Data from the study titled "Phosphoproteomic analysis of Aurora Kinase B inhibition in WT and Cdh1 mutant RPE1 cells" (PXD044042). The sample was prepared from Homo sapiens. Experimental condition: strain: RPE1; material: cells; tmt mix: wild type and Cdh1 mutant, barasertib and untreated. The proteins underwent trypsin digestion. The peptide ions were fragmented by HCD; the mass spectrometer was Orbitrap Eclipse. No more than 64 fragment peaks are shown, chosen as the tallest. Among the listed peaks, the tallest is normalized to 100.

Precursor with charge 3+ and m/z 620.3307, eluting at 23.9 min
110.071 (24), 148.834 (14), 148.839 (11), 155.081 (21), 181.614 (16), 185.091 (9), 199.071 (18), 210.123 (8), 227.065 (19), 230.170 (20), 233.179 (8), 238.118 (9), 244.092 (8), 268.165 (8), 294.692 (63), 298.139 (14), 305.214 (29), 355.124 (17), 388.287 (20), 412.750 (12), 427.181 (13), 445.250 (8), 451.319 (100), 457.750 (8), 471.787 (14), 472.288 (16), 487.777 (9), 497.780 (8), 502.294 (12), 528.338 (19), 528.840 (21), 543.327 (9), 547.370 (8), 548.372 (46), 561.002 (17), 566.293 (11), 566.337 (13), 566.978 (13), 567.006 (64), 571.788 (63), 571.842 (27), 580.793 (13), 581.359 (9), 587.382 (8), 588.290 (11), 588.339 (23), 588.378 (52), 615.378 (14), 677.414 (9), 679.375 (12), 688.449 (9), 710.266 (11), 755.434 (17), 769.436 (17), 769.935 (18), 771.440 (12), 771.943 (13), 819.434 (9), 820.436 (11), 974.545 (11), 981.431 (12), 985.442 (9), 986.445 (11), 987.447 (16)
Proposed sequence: [+304.2071]-M[+15.9949]NIAS[+79.9663]PGTVHK[+304.2071]
Posterior probability: 98%
Next best: nothing close
Modified residues: a TMTpro tag on the N-terminus, oxidation on M1, phosphorylation on S5 and a TMTpro tag on K11 | Molecular formula: C65[13C]14H134N17[15N]4O25PS | Calculated monoisotopic mass: 1857.9669 Da | Mass error: +1.8 ppm | Intensity explained: 30% | Bond coverage: 5 of 10 | From protein: SNF-related serine/threonine-protein kinase (SNRK, Q9NRH2) | Protein positions: 514-524 | Protein's organism: Homo sapiens
Assigned peaks: 451.319 -> y1; 294.692 -> y2(2+); 588.378 -> y2; 305.214 -> whole tag; 110.071 -> imm H; 472.288 -> y6(2+) isotope; 615.378 -> b3-64; 471.787 -> y6(2+); 502.294 -> b2-64; 679.375 -> b3; 566.293 -> b2; 819.434 -> b5-98